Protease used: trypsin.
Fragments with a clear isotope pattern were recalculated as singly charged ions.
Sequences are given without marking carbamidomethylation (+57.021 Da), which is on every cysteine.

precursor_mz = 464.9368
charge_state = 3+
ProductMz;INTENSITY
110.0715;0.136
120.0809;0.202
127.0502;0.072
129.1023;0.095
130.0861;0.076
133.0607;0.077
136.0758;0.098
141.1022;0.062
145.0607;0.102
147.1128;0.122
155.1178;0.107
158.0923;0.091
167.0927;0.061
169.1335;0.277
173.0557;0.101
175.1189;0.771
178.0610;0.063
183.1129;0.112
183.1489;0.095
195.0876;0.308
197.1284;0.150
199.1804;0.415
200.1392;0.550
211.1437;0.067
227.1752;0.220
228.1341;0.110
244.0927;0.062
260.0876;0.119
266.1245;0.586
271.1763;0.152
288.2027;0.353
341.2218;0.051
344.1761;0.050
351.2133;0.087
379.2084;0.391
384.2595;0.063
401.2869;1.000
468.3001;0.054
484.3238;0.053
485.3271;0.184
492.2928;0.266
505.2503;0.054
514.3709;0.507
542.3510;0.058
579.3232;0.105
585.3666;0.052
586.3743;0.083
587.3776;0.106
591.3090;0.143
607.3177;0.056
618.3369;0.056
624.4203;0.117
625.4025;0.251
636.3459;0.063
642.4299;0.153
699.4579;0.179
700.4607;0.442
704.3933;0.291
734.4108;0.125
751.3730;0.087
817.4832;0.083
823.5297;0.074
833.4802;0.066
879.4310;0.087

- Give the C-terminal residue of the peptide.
  Arginine (R)

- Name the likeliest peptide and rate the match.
  GHALLSGDQILIR (99%)

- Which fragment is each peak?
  [(110.07, "imm(H)"), (127.05, "int SG-H2O"), (145.06, "int SG"), (158.09, "y1-NH3"), (167.09, "a2"), (173.06, "int GD"), (175.12, "y1"), (195.09, "b2"), (199.18, "int LL-CO"), (227.18, "int LL"), (244.09, "int DQ"), (260.09, "int SGD"), (266.12, "b3"), (271.18, "y2-NH3"), (288.20, "y2"), (351.21, "a4"), (379.21, "b4"), (384.26, "y3-NH3"), (401.29, "y3"), (492.29, "b5"), (514.37, "y4"), (579.32, "b6"), (618.34, "b7-H2O"), (625.40, "y5-NH3"), (636.35, "b7"), (642.43, "y5"), (751.37, "b8"), (879.43, "b9")]